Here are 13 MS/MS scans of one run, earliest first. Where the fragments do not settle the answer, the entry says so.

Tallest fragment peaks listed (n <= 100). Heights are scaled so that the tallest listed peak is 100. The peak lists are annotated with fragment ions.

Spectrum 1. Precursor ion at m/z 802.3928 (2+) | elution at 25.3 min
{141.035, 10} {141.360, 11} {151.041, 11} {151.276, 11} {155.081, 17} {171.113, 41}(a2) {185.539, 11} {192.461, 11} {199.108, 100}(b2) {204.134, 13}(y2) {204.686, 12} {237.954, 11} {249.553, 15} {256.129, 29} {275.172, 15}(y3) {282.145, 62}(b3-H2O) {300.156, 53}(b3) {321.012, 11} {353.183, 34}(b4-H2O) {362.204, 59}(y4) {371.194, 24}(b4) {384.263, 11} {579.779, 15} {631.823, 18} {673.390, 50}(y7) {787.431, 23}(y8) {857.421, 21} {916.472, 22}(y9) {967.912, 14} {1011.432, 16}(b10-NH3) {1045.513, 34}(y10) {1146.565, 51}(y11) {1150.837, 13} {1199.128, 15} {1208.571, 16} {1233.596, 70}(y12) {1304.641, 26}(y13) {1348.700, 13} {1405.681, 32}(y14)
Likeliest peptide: [+26.0157]-TATASTEENPTLSAGK 0.75; other 0.25

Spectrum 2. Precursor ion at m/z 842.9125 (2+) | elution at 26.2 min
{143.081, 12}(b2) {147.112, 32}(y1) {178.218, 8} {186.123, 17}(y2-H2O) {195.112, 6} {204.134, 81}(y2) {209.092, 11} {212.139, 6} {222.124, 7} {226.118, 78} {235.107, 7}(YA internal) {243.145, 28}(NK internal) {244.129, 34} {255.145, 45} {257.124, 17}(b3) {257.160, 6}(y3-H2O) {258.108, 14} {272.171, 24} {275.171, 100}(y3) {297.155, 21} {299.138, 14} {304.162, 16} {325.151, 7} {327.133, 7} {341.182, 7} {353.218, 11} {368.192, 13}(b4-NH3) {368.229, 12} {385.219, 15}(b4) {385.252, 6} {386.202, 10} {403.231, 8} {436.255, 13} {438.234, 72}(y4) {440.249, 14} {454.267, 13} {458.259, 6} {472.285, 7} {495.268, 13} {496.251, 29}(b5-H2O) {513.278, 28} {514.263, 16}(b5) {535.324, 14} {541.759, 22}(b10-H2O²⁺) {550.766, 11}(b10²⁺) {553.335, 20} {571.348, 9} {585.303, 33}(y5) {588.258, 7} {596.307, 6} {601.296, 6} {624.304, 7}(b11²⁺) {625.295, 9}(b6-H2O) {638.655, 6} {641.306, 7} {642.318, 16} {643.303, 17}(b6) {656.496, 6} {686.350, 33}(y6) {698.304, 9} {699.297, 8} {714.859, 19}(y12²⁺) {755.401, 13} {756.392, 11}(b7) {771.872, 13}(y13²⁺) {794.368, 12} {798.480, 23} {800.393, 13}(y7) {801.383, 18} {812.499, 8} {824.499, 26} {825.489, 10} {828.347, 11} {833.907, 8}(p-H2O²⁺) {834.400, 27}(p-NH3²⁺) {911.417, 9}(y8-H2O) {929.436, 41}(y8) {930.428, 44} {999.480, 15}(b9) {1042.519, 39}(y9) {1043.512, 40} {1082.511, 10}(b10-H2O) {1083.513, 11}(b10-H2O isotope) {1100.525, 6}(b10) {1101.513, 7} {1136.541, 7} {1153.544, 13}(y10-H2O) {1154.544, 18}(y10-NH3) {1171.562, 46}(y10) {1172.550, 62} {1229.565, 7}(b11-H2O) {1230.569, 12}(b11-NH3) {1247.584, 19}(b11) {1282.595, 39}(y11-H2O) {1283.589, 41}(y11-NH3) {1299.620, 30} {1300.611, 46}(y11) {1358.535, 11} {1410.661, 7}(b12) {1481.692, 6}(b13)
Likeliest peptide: AANKQ[+0.9840]EIENTFYAGK 0.35; AANKQEIEN[+0.9840]TFYAGK 0.25; AAN[+0.9840]KQEIENTFYAGK 0.05; other 0.35
Too few site-determining ions to place the modification firmly.

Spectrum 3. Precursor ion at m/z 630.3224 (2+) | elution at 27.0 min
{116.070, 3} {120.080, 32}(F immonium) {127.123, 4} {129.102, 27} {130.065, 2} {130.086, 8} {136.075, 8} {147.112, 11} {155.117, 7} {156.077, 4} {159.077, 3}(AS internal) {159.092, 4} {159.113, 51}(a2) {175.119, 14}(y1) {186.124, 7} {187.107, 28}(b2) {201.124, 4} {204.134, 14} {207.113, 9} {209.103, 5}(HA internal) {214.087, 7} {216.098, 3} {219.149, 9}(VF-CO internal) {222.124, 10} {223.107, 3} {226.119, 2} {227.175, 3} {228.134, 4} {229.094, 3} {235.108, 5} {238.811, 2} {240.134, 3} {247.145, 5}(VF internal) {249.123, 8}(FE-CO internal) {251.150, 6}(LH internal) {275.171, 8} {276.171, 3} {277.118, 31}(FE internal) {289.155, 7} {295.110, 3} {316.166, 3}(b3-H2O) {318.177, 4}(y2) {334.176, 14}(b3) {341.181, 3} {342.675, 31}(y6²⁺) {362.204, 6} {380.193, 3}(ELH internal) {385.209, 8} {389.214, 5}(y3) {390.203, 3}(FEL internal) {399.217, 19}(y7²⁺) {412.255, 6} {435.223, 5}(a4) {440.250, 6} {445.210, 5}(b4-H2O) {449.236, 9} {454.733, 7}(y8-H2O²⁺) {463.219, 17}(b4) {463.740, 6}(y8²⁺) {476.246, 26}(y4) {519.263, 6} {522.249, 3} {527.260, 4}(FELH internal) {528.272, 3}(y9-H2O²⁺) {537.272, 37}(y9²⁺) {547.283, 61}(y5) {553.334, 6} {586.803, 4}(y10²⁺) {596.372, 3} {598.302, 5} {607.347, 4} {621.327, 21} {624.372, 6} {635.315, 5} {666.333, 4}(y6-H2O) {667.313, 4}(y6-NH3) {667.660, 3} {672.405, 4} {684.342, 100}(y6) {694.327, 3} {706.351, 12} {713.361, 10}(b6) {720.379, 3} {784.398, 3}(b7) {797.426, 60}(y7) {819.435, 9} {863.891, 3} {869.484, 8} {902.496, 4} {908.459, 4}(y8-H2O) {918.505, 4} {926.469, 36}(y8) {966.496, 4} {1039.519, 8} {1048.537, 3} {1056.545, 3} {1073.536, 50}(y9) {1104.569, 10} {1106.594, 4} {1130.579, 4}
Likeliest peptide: SVFELHASAE[+14.0157]R 0.90
Modifications: methylation on E10
Molecular formula: C55H86N16O18
Error: -0.3 ppm
Explained intensity: 67%
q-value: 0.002
Residues the ladder does not order: none

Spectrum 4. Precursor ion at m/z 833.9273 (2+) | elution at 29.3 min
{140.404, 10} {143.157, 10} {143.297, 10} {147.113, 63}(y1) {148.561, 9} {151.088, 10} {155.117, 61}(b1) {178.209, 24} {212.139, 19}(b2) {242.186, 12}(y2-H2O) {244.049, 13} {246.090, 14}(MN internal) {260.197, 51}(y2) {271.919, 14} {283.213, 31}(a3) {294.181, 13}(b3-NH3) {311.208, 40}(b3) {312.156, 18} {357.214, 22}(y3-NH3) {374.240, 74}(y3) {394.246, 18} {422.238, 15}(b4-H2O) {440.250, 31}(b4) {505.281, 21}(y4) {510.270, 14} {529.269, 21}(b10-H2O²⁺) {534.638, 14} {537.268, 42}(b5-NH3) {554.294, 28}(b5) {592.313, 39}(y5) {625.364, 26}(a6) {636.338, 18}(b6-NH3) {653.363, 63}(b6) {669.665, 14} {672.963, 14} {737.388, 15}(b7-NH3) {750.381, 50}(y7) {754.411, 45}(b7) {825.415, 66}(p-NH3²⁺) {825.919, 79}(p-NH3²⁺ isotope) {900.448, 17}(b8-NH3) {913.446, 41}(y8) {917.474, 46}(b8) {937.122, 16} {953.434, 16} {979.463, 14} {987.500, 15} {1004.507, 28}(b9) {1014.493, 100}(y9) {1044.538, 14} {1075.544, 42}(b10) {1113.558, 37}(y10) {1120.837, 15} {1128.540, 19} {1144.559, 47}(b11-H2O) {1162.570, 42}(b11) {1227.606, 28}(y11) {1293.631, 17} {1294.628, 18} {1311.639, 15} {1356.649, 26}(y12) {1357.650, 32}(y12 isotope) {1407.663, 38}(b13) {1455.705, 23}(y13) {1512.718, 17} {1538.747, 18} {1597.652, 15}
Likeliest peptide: [+26.0157]-KGVENVTYSASMNLK 0.90
Modifications: an acetaldehyde adduct on the N-terminus
Error: +0.3 ppm
Explained intensity: 79%
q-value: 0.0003
Residues the ladder does not order: none

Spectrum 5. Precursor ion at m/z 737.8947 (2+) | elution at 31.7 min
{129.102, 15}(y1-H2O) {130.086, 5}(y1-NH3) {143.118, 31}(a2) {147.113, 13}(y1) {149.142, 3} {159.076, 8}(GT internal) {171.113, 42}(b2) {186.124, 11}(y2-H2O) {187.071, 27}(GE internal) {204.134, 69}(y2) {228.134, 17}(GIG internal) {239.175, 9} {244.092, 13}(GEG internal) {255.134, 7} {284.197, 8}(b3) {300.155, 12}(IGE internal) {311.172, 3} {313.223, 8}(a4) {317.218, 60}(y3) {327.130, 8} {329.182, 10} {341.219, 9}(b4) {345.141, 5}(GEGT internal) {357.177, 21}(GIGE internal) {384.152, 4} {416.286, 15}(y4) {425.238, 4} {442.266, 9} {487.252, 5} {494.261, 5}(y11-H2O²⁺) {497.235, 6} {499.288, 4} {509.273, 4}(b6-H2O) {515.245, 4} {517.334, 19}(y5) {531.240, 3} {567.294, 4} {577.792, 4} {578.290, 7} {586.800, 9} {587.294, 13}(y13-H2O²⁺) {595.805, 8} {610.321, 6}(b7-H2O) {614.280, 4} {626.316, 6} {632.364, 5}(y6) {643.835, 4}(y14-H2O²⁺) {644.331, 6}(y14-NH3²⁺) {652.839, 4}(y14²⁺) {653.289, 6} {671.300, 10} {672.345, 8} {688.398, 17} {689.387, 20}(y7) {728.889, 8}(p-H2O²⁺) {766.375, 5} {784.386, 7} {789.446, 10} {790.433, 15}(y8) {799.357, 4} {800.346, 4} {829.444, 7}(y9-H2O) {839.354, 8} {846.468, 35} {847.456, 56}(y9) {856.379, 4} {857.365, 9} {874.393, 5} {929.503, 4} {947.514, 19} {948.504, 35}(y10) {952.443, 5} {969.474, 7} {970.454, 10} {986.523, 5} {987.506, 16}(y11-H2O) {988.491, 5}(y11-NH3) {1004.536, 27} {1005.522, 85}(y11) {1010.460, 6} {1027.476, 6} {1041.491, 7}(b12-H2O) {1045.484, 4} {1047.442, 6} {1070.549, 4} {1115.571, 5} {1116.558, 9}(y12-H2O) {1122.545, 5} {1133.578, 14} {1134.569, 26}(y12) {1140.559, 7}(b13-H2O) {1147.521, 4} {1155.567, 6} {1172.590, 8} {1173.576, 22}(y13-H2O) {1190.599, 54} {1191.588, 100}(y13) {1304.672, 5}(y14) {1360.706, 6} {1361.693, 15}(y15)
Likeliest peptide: IGIGEGTGTGN[+0.9840]TVLGK 0.98
Modifications: deamidation on N11
Molecular formula: C62H107N17O24
Error: +5.0 ppm
Explained intensity: 66%
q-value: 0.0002
Residues the ladder does not order: none

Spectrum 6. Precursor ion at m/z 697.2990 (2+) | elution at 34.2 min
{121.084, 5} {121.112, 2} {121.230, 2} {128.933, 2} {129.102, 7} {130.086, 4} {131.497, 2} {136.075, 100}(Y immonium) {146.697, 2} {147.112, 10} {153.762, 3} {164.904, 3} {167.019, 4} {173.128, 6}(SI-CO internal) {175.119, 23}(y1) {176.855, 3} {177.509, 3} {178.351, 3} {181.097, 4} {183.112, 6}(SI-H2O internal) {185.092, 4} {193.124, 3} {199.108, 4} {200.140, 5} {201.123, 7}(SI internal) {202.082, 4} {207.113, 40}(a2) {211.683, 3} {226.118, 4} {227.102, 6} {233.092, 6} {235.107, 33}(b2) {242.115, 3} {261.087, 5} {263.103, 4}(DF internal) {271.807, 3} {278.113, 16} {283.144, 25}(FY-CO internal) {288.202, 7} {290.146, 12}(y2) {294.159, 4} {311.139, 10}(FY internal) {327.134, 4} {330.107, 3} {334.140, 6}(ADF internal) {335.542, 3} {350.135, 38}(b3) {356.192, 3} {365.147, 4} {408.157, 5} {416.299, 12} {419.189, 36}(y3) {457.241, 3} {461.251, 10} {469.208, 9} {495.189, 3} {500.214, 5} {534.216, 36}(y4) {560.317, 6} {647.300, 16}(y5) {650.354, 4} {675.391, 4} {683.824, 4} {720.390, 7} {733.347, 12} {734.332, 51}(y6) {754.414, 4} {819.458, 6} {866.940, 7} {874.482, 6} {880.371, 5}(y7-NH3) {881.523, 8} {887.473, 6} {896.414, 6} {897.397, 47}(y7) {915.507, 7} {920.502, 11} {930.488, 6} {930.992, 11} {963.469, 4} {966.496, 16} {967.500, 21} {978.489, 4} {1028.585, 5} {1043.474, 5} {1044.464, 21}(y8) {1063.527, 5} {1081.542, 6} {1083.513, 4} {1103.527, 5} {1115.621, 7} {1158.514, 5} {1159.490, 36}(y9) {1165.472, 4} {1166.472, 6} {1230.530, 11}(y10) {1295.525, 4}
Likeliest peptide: YADFYSIN[+0.9840]EDR 0.99
Modifications: deamidation on N8
Molecular formula: C62H84N14O23
Error: +0.1 ppm
Explained intensity: 58%
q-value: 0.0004
Residues the ladder does not order: none

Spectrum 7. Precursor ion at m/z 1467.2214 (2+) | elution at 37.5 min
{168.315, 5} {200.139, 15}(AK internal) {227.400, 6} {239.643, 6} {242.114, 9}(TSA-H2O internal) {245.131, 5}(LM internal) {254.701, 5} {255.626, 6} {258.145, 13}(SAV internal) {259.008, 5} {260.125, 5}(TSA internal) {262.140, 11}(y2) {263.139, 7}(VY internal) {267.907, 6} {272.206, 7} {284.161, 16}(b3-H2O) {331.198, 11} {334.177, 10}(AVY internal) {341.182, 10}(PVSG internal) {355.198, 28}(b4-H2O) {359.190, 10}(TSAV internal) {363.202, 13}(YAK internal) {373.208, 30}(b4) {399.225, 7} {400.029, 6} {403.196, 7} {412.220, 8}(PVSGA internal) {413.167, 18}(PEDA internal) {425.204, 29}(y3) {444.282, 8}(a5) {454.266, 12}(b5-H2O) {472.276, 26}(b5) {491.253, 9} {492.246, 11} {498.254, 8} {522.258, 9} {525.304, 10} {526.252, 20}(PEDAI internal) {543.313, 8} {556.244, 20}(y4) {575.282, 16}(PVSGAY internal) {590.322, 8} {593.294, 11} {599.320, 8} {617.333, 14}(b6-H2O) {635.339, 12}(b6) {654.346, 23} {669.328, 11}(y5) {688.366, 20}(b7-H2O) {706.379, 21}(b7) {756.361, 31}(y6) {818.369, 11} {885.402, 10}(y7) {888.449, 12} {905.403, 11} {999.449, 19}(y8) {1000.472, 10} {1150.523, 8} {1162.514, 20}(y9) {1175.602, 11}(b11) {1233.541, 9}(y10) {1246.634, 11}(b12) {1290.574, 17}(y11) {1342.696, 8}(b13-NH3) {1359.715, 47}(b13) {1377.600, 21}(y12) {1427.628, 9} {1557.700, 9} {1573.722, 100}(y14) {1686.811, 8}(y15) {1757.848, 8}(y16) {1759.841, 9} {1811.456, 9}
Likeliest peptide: LTSAVYAKPEDAIPVSGAYNESLMYDK picked at isotope +1 0.99
Modifications: none
Molecular formula: C131H202N30O44S
Explained intensity: 73%
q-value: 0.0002
Residues the ladder does not order: L1-A4, K8-D11, P14-V15, D26-K27

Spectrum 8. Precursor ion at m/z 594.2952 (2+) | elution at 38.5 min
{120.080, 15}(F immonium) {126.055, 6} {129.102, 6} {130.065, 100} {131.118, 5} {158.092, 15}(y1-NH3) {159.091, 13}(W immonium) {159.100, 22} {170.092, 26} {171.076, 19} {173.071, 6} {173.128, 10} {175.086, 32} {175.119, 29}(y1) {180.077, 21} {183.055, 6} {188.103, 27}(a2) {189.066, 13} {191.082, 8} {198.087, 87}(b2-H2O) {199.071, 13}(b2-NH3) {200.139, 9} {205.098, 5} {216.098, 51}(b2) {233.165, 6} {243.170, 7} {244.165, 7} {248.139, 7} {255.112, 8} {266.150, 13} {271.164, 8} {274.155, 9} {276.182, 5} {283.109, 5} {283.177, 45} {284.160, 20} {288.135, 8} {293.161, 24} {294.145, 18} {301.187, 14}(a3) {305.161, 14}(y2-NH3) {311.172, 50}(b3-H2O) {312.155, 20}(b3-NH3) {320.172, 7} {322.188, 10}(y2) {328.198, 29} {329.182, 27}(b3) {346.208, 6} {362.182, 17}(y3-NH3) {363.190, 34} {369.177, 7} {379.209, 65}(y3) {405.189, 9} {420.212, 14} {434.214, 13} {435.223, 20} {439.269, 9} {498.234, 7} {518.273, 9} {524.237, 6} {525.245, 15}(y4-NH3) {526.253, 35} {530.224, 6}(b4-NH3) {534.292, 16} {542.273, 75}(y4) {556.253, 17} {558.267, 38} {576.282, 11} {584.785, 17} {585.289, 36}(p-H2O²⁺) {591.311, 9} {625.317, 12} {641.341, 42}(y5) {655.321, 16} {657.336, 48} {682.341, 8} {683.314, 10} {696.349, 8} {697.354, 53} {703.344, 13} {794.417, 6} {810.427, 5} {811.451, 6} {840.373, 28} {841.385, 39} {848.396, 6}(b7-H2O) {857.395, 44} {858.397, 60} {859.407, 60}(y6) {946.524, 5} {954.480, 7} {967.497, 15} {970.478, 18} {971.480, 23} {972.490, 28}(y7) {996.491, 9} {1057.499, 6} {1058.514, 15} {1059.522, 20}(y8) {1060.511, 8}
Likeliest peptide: QSIW[+31.9898]VYGFR 0.90
Modifications: dioxidation on W4
Molecular formula: C56H78N14O15
Error: -1.1 ppm
Explained intensity: 38%
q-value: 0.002
Residues the ladder does not order: none

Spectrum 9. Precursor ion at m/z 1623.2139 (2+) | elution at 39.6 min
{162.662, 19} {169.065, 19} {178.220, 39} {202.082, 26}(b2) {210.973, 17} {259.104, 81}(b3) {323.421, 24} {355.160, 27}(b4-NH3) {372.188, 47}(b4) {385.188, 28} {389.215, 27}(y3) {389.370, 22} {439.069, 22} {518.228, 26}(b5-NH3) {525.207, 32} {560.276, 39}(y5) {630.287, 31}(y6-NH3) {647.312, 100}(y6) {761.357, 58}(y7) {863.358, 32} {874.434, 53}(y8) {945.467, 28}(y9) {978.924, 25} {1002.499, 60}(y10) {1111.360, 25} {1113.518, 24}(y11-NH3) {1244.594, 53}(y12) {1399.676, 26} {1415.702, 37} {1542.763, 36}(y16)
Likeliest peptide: NSGLYM[+15.9949]DVWNSSMSN[+0.9840]GAGINQGALNSGNNQK 0.75; NSGLYM[+15.9949]DVWN[+0.9840]SSMSNGAGINQGALNSGNNQK 0.10; other 0.15

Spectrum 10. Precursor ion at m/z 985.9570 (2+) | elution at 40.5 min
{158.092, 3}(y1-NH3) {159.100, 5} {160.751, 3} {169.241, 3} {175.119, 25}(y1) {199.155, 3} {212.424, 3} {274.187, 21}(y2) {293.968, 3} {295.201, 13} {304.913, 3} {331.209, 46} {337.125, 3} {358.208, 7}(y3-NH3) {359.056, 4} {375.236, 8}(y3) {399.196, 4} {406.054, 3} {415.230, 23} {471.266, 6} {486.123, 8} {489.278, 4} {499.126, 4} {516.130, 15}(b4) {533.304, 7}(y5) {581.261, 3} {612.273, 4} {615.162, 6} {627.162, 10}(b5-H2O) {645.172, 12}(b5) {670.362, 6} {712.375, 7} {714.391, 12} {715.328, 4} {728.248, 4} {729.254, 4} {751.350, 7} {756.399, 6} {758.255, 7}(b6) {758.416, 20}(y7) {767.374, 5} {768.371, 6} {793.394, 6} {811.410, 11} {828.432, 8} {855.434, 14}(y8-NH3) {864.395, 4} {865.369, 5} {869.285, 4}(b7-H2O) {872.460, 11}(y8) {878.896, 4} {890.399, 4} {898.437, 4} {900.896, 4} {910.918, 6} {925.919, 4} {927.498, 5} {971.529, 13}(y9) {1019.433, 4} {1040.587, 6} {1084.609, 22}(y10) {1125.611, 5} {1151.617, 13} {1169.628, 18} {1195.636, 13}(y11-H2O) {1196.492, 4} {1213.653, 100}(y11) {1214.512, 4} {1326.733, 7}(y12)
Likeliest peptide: FSDLEIEIVNPQGTTVR, carrying an iron(III) ion in place of three protons (+52.911 Da) at an undetermined site 0.90

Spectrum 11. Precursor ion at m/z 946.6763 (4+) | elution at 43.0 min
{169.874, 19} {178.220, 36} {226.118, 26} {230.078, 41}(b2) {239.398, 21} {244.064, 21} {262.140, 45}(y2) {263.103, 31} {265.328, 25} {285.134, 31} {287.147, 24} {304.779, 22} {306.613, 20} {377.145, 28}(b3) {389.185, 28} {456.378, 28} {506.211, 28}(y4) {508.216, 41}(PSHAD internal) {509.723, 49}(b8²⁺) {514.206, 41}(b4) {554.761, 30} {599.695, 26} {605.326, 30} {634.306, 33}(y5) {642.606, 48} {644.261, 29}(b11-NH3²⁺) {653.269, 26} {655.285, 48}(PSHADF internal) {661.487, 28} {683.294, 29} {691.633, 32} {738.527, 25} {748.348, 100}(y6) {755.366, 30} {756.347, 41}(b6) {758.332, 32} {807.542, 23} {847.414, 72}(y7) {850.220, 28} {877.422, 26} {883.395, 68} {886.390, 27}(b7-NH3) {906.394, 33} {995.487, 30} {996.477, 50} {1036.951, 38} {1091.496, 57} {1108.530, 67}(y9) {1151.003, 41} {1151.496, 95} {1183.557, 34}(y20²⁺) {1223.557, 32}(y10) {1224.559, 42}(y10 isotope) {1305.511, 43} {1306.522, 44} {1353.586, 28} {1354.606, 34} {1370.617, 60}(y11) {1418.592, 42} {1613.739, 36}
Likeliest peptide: NDFHNKFN[+0.9840]NGDIPSHADFVEIFDNFVNKEDDK picked at isotope +1 0.50; NDFHNKFNN[+0.9840]GDIPSHADFVEIFDNFVNKEDDK picked at isotope +1 0.35; other 0.15

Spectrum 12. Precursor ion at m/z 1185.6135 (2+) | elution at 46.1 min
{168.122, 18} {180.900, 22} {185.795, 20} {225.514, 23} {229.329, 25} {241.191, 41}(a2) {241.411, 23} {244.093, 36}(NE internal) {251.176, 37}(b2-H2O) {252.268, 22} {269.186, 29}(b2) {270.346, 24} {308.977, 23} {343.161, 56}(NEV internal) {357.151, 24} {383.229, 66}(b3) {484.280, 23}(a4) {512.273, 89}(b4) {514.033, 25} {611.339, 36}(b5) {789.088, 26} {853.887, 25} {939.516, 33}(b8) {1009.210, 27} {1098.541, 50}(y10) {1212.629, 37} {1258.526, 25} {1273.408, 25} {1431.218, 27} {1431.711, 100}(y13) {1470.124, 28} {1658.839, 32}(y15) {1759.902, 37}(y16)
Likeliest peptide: [+42.0106]-LINEVTNIGYINYSTNLSTAK 0.40; other 0.60

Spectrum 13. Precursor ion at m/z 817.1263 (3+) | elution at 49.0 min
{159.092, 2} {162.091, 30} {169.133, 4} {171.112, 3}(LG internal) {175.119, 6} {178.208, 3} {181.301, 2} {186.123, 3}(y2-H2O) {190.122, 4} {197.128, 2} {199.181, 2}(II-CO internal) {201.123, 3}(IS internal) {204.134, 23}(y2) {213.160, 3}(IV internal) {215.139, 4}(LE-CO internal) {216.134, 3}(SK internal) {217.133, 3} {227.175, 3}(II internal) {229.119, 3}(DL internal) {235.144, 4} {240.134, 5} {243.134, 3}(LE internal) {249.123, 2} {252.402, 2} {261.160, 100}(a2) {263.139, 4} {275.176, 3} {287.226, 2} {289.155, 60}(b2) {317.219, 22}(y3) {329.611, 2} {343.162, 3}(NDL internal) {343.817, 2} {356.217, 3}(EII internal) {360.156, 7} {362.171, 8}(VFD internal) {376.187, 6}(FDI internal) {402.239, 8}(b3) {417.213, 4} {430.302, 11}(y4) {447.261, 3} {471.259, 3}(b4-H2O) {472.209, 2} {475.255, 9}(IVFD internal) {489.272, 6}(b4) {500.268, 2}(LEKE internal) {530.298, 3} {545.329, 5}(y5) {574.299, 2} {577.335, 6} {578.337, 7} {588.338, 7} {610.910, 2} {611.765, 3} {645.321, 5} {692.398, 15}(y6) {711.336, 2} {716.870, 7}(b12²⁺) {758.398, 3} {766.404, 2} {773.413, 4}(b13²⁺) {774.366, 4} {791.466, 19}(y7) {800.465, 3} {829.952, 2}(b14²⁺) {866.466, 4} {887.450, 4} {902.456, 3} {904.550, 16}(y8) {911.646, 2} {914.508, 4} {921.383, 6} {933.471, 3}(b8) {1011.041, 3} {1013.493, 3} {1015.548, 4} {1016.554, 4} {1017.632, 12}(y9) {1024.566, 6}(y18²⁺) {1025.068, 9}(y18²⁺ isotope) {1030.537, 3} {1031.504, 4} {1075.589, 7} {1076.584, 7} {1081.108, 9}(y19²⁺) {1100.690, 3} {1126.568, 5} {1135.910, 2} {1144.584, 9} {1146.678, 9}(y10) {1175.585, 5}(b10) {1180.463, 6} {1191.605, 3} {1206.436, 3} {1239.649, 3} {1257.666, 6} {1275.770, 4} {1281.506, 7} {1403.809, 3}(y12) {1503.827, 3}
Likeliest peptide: [+26.0157]-VYISSKNDLEKEIIVFDILGK 0.85; other 0.15
Modifications: an acetaldehyde adduct on the N-terminus
Error: +2.2 ppm
Explained intensity: 61%
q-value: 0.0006
Residues the ladder does not order: V1-Y2, S5-D8, G20-K21

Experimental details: Origin (species): Flavobacterium johnsoniae UW101. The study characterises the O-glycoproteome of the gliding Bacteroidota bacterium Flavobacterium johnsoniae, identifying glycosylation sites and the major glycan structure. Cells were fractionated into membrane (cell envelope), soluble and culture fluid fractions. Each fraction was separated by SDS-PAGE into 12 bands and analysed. Recorded for this sample: strain: UW101; extract: SDS-PAGE gel bands, trypsin digest. Digested with trypsin. These spectra were measured on Orbitrap Fusion Lumos.